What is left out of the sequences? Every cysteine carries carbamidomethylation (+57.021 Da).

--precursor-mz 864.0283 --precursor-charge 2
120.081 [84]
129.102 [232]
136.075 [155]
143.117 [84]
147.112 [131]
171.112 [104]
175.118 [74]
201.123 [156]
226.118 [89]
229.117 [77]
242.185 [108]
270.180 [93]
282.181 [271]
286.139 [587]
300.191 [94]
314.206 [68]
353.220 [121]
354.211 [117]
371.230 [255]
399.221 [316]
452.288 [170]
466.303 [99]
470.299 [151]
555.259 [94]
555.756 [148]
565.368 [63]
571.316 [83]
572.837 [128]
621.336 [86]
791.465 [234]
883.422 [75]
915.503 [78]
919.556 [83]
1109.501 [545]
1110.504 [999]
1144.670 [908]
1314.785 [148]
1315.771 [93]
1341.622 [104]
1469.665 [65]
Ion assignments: 1144.670 is y10 | 282.181 is b3-H2O | 371.230 is internal TVLG | 791.465 is y7 | 129.102 is y1-H2O | 452.288 is b5-H2O | 201.123 is b2 | 136.075 is immonium Y | 470.299 is b5 | 1314.785 is y12 | 147.112 is y1 | 572.837 is y10 2+ | 354.211 is internal PQK | 300.191 is b3 | 270.180 is internal VLG | 919.556 is y8 | 314.206 is internal TVL | 565.368 is b6-H2O
ID: VTVLGIPQKPIITGYK
Conf.: firm
Elemental formula: C82H139N19O21
Monoisotopic mass: 1726.0393 Da
Intensity explained: 46%
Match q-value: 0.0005
Precursor neutral mass: 1726.042 Da

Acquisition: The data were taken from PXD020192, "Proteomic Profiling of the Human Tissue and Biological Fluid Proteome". The sample originates from Homo sapiens. The sample: material: frontal cortex; clinical group: normal. enzyme=trypsin. Tandem mass spectra were obtained on Q Exactive HF by means of HCD fragmentation.